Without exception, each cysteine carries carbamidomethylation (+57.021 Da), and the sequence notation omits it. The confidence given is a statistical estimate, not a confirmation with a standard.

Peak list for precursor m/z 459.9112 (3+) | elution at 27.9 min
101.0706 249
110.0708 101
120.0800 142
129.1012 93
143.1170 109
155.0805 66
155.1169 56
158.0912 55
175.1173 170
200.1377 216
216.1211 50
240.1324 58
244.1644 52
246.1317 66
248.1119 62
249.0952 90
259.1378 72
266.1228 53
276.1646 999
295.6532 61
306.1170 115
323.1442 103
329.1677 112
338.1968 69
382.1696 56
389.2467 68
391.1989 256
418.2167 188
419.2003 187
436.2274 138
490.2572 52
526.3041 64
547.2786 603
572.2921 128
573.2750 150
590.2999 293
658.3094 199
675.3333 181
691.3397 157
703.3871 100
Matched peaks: 175.1173 y1, 276.1646 y2, 490.2572 y4, 547.2786 y5, 675.3333 y6, 266.1228 b2, 323.1442 b3, 436.2274 b4, 590.2999 b6, 295.6532 b6^2, 703.3871 b7, 158.0912 y1-NH3, 259.1378 y2-NH3, 658.3094 y6-NH3, 329.1677 y6-H2O^2, 248.1119 b2-H2O, 249.0952 b2-NH3, 306.1170 b3-NH3, 418.2167 b4-H2O, 419.2003 b4-NH3, 572.2921 b6-H2O, 573.2750 b6-NH3, 101.0706 a1, 155.0805 internal PG, 110.0708 imm H
Putative peptide: QHGIPGLQGVDTR
Chance of being right: 99%
Molecular formula: C58H96N20O19
Precursor mass error: -3.1 ppm
Share of listed intensity explained: 75%
Bonds covered: 9 of 12
Observed mass: 1376.712 Da
Termini: one end was not made by the enzyme
Residues the ladder does not order: Q1-H2, P5-G6, V10-D11

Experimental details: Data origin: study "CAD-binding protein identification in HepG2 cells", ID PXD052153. The sample analysed here came from Homo sapiens. Digestion of the proteins employed trypsin. The instrument was Q Exactive, and the fragmentation method was HCD.